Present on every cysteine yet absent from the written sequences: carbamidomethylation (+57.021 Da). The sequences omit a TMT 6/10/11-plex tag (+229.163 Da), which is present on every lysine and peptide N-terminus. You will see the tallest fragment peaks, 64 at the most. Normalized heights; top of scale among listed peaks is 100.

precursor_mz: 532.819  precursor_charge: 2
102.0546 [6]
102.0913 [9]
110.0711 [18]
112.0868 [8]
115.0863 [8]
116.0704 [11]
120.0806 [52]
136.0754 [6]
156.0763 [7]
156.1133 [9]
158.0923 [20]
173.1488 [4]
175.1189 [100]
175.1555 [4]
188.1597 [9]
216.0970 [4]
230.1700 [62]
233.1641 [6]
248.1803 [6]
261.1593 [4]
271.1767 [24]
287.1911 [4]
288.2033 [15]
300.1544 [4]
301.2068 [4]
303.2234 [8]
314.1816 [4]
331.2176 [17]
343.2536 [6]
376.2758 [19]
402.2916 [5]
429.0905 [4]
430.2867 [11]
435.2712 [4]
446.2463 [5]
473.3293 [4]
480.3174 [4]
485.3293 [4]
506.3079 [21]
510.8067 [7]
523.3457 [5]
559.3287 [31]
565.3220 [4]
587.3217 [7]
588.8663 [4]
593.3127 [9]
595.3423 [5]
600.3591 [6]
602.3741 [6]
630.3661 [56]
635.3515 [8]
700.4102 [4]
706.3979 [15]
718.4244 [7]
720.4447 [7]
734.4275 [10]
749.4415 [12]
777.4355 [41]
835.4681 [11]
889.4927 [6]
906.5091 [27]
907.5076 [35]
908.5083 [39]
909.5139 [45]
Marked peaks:
- y(1), 175.12
- y(2), 288.20
- y(3), 435.27
- y(4), 506.31
- y(5), 635.35
- b(1), 331.22
- b(2), 430.29
- b(3), 559.33
- b(4), 630.37
- b(5), 777.44
- y(1)-NH3, 158.09
- y(2)-NH3, 271.18
- a(1), 303.22
- a(2), 402.29
- a(4), 602.37
- a(5), 749.44
- internal FL-CO, 233.16
- internal FL, 261.16
- internal VEA, 300.15
- imm(E), 102.05
- imm(R-NH3), 112.09
- imm(F), 120.08
- tag ion, 230.17
Candidate peptides: {"TVEAFLR": "99%"}
Mods: only the fixed ones
Backbone bonds with an ion: 6 of 6
Taxon: Rattus norvegicus
Observed mass: 1063.623 Da

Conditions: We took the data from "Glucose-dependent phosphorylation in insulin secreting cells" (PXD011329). The analysed material came from Rattus norvegicus. Sample conditions: strain: INS-1E; material: cell lysate; medium: Krebs-Ringer bicarbonate HEPES buffer; multiplexed conditions: high glucose 16.7 mM and low glucose 2.5 mM at 5, 30 and 60 min. The enzyme used for digestion was trypsin. What were the spectra measured on? LTQ Orbitrap Elite.